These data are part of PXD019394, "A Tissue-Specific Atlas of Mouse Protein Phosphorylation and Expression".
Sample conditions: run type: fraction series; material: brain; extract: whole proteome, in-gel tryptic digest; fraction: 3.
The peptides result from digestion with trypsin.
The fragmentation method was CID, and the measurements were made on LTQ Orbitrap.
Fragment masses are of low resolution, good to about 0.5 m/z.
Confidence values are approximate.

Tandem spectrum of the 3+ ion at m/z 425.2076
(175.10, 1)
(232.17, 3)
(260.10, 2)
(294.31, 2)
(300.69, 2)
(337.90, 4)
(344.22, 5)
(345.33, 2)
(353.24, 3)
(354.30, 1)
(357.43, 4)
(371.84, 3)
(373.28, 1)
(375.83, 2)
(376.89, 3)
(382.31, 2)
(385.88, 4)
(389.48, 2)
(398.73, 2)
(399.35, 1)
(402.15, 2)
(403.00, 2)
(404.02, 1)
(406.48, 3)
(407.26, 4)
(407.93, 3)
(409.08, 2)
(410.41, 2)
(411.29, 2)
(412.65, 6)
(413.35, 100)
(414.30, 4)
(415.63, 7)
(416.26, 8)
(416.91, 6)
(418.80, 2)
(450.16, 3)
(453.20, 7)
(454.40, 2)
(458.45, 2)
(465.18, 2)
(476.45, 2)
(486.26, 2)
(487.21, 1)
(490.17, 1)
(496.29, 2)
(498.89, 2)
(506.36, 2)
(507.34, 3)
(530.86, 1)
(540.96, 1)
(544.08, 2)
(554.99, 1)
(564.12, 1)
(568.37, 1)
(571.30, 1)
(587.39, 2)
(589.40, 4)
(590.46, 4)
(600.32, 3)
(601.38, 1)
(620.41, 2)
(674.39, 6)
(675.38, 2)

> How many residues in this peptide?
11 amino acid residues.

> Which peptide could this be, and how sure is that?
HDEAFSTEPLK (very high)

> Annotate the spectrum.
- 260.10: y(2)+
- 294.31: y(5)++
- 300.69: b(5)++
- 337.90: y(6)++
- 344.22: b(6)++
- 357.43: y(3)+
- 453.20: b(4)+
- 486.26: y(4)+
- 600.32: b(5)+
- 601.38: b(5)+ iso1
- 674.39: y(6)+
- 675.38: y(6)+ iso1

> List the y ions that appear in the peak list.
y2, y3, y4, y5 and y6.